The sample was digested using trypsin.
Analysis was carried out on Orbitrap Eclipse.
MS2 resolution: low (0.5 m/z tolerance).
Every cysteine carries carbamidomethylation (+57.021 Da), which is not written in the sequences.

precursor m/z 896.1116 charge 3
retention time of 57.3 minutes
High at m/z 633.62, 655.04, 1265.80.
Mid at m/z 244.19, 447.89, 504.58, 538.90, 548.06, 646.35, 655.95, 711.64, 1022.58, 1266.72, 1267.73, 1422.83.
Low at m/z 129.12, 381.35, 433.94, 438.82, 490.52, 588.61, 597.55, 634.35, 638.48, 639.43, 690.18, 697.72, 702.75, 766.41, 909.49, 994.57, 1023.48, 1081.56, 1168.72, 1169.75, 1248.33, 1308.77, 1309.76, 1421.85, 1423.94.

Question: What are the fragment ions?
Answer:
mz,ion
244.19,y2 +PK
381.35,y3 +H
638.48,y5 +AW
909.49,y8 +EAA
1081.56,y10 +GD
1168.72,y11 +S
1265.80,y12 +P
633.62,y12++
690.18,y13++ +I
766.41,b8
447.89,b9++ +Q
504.58,b10++ +I
548.06,b11++ +S
597.55,b12++ +V
1308.77,b13 +D
655.04,b13++
1421.85,b14 +I
711.64,b14++
538.90,b11-H2O++
1169.75,y11 isotope
1266.72,y12 isotope

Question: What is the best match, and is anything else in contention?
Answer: KGALGDHSQISVDIPSGDEAAAWHPK
Confidence: 99%